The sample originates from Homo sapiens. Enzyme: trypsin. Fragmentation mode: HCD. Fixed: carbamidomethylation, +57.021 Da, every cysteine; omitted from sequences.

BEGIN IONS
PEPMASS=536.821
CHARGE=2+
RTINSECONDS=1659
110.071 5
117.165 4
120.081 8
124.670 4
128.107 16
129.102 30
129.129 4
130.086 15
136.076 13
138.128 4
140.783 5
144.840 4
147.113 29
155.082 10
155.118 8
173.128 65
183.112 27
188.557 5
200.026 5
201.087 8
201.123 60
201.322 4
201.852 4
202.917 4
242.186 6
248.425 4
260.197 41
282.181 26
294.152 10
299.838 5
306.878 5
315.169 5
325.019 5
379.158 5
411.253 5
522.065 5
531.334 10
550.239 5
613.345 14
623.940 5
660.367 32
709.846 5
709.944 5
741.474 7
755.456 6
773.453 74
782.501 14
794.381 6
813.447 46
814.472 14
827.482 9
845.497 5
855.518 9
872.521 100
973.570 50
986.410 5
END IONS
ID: VTVIERDLK 99%
Mods: none | Explained intensity: 68% | Species: Homo sapiens | Residues whose order the peaks leave open: E5-D7
Fragment assignments:
ion	m/z
y7	872.521
y6	773.453
a2	173.128
b2	201.123
y8	973.570
b7	813.447
y2	260.197
y5	660.367
y1-H2O	129.102
y1	147.113
b2-H2O	183.112
b3-H2O	282.181
y1-NH3	130.086
y2-H2O	242.186